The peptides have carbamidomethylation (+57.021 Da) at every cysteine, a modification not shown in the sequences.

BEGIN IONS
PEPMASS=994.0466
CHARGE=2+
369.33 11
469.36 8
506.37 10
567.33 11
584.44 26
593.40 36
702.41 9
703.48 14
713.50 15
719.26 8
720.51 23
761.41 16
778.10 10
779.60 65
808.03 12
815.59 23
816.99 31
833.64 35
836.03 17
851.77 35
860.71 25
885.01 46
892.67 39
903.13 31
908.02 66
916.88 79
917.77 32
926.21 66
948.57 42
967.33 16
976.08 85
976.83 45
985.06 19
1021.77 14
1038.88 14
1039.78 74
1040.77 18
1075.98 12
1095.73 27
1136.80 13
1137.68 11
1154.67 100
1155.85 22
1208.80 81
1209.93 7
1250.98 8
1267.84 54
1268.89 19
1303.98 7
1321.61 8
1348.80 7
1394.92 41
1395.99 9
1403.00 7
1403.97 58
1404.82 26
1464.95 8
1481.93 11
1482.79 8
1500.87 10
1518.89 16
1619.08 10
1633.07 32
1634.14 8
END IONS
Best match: AFK[Label:13C(6)15N(2)]NDK[Label:13C(6)15N(2)]IDFIWSHTLK[Label:13C(6)15N(2)] [0.99]
Mods: a heavy SILAC label on K3, a heavy SILAC label on K6 and a heavy SILAC label on K16; Chemical formula: C75[13C]18H139N17[15N]6O24; Error: -0.1 ppm; Backbone bonds with an ion: 13 of 15; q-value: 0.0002; Protein: Thioredoxin reductase (trxB, P66010); Location: 189-204; Observed mass: 1986.079 Da; Order taken from the database: A1-F2, L15-K16
Peaks accounted for: 1154.67 [y9] | 1208.80 [b10] | 1039.78 [y8] | 779.60 [y6] | 1403.97 [y11] | 1267.84 [y10] | 885.01 [y14(2+)] | 948.57 [b8] | 1394.92 [b11] | 892.67 [y7] | 593.40 [y5] | 833.64 [b7] | 1633.07 [y13] | 816.99 [y13(2+)] | 1095.73 [b9] | 1404.82 [y11 isotope] | 584.44 [b5] | 860.71 [b14(2+)] | 720.51 [b6] | 815.59 [b7-H2O] | 1155.85 [y9 isotope] | 985.06 [p-H2O(2+)] | 1268.89 [y10 isotope] | 1040.77 [y8 isotope] | 1518.89 [y12] | 1021.77 [y8-H2O] | 703.48 [b6-NH3] | 1136.80 [y9-H2O] | 808.03 [y13-H2O(2+)] | 369.33 [y3] | 567.33 [b5-NH3] | 1481.93 [b12] | 1500.87 [y12-H2O] | 506.37 [y4] | 1619.08 [b13] | 1395.99 [b11 isotope] | 702.41 [b6-H2O or y11(2+)] | 1482.79 [b12 isotope] | 469.36 [b4] | 1464.95 [b12-NH3] | 1634.14 [y13 isotope] | 1209.93 [b10 isotope]

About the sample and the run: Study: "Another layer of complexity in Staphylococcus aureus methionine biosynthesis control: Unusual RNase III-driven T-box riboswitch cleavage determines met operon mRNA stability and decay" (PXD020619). Taxonomy: Staphylococcus aureus subsp. aureus str. Newman. Protease for the digest: trypsin. Fragment masses are of low resolution, good to about 0.5 m/z.